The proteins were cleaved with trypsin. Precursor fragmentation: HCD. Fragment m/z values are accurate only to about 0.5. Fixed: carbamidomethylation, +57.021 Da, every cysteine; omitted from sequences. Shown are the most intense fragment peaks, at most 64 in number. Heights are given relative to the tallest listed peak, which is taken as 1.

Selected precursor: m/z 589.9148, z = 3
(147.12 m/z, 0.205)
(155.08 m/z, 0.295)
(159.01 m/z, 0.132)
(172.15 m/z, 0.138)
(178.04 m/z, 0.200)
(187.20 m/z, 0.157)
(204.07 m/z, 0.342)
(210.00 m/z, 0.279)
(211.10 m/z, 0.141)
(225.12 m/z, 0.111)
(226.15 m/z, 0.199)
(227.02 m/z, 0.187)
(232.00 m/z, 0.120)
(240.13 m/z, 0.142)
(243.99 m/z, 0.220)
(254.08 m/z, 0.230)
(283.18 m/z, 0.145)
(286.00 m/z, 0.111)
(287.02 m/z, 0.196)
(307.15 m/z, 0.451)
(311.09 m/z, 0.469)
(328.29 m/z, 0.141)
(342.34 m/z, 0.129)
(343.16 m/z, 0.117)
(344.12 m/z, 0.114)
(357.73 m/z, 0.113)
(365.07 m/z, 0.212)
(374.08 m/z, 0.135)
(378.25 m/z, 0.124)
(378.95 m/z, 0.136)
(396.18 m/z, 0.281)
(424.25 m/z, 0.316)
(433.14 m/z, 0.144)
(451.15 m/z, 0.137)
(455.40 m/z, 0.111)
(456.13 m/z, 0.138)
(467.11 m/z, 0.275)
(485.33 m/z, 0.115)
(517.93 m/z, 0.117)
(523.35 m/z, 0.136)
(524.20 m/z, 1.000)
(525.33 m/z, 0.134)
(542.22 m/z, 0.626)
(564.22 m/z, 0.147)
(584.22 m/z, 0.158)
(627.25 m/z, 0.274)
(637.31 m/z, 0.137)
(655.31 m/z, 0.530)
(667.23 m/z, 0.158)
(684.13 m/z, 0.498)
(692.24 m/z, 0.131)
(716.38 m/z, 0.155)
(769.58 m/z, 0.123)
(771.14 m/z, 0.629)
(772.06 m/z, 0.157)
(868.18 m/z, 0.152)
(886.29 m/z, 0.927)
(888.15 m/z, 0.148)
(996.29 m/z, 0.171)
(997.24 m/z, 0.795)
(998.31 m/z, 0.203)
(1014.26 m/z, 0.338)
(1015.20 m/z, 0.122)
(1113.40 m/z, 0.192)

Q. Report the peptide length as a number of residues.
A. Residues: 16.

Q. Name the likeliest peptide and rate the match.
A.
  CAPGVGLVQDSCGCCK (confident, 99%)

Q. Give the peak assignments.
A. 147.12 y1 | 204.07 a2 | 232.00 b2 | 307.15 y2 | 311.09 b3-H2O | 467.11 y3 | 485.33 b5 | 524.20 y4 | 525.33 y4 13C | 542.22 b6 | 584.22 parent-H2O+++ | 637.31 b7-H2O | 655.31 b7 | 684.13 y5 | 692.24 y12++ | 771.14 y6 | 772.06 y6 13C | 886.29 y7 | 1014.26 y8 | 1015.20 y8 13C | 1113.40 y9

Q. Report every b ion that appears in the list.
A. b2, b5, b6 and b7.

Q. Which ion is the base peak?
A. The ion observed at m/z 524.20 is y4. It represents the last 4 residues (GCCK), charge 1+.

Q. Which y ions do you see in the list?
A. y1, y2, y3, y4, y5, y6, y7, y8, y9 and y12.

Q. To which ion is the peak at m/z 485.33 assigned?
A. Ion b5 is the peak at m/z 485.33: the first 5 residues (CAPGV), charge 1+.